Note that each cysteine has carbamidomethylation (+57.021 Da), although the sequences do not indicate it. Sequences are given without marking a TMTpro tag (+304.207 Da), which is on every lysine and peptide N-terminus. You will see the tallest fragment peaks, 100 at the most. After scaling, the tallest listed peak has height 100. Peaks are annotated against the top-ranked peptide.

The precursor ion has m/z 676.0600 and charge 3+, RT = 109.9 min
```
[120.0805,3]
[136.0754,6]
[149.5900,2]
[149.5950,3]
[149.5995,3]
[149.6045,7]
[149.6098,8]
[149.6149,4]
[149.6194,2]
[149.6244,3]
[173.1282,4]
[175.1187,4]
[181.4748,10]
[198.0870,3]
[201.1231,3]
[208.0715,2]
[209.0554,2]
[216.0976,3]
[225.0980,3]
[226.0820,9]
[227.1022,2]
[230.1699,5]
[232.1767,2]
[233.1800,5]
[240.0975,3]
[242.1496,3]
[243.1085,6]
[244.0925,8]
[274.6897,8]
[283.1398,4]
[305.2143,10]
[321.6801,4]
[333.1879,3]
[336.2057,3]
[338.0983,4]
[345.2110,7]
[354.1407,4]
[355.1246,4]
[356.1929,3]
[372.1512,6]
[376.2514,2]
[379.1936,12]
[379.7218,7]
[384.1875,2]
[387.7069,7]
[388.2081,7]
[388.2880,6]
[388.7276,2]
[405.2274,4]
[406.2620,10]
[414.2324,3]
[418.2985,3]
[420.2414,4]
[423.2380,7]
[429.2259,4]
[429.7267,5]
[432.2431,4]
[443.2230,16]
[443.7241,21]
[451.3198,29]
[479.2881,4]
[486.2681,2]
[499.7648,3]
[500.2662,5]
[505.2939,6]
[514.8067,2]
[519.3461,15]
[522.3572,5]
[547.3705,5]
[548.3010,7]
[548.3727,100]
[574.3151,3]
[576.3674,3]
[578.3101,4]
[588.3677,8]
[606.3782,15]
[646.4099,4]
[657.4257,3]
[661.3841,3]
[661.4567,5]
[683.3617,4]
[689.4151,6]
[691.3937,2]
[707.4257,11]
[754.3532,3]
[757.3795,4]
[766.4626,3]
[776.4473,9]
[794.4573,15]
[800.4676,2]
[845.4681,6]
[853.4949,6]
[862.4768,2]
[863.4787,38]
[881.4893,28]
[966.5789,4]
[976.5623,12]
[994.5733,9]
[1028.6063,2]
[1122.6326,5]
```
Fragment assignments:
* 451.3198 = y1 +K
* 548.3727 = y2 +P
* 274.6897 = y2(2+)
* 661.4567 = y3 +I
* 406.2620 = b1 +T
* 519.3461 = b2 +L
* 606.3782 = b3 +S
* 707.4257 = b4 +T
* 794.4573 = b5 +S
* 881.4893 = b6 +S
* 994.5733 = b7 +I
* 1122.6326 = b8 +Q
* 588.3677 = b3-H2O
* 689.4151 = b4-H2O
* 776.4473 = b5-H2O
* 863.4787 = b6-H2O
* 976.5623 = b7-H2O
* 766.4626 = a5
* 853.4949 = a6
* 966.5789 = a7
* 173.1282 = LS-CO internal
* 201.1231 = LS internal
* 216.0976 = NE-CO internal
* 226.0820 = NE-H2O internal
* 242.1496 = IQ internal
* 243.1085 = QN internal
* 244.0925 = NE internal
* 354.1407 = QNE-H2O internal
* 356.1929 = IQN internal
* 372.1512 = QNE internal
* 443.2230 = SIQN internal
* 305.2143 = whole tag
Peptide: TLSTSSIQNEIPK (confidence 99%)
PTMs: only the fixed ones
Chemical formula: C76[13C]14H154N18[15N]4O29
Monoisotopic mass: 2025.1603 Da
Precursor error: -1.1 ppm
Share of listed intensity explained: 58%
Cleavages seen: 11 of 12
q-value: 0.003

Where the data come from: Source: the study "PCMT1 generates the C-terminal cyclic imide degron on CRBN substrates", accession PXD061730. Species in the dataset: Homo sapiens and Mus musculus. Conditions of this sample: run type: fraction series; material: hippocampus; tmt channels: wild type and Crbn knockout mice (4 each); fraction: 10. enzyme=trypsin. Instrument: Orbitrap Eclipse; fragmentation: HCD.